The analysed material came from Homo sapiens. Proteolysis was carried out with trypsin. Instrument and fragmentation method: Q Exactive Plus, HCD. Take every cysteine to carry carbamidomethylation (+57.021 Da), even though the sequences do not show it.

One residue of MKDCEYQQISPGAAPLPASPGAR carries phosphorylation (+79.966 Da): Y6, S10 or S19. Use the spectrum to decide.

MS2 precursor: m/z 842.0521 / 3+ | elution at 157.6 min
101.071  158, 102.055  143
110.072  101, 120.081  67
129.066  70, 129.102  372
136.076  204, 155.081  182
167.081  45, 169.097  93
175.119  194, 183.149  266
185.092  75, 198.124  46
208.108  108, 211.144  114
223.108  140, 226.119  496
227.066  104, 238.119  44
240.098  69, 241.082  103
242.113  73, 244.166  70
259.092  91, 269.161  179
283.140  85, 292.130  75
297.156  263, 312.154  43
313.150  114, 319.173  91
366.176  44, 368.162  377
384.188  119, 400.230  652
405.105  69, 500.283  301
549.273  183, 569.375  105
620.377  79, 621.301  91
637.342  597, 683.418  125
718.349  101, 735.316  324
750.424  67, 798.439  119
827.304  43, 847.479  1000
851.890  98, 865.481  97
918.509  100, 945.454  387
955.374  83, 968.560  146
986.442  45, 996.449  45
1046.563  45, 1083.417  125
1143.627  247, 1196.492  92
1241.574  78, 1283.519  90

S19 bears the modification, and the peptide is MKDCEYQQISPGAAPLPAS(ph)PGAR. Fits S19, not S10: y7^2 at 368.162, y7 at 735.316 and y9 at 945.454. The ion evidence from y7^2 at 368.162, y7 at 735.316 and y9 at 945.454 matches a modified S19 and not a modification on Y6.

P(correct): 0.99
Fragment assignments:
| m/z | ion |
|---|---|
| 101.071 | imm Q |
| 102.055 | imm E |
| 129.066 | internal-GA |
| 136.076 | imm Y |
| 155.081 | internal-PG |
| 167.081 | internal-SP-H2O |
| 169.097 | internal-AP |
| 175.119 | y1 |
| 183.149 | internal-PL-CO |
| 185.092 | internal-SP |
| 211.144 | internal-PL |
| 226.119 | internal-PGA |
| 242.113 | internal-SPG |
| 292.130 | internal-YQ |
| 297.156 | internal-PGAA |
| 313.150 | internal-SPGA |
| 319.173 | y7-H3PO4^2 |
| 368.162 | y7^2 |
| 400.230 | y4 |
| 405.105 | internal-DCE |
| 621.301 | y13^2 |
| 637.342 | y7-H3PO4 |
| 735.316 | y7 |
| 750.424 | y8-H3PO4 |
| 827.304 | b6 |
| 847.479 | y9-H3PO4 |
| 918.509 | y10-H3PO4 |
| 945.454 | y9 |
| 955.374 | b7 |
| 1046.563 | y12-H3PO4 |
| 1083.417 | b8 |
| 1143.627 | y13-H3PO4 |
| 1196.492 | b9 |
| 1283.519 | b10 |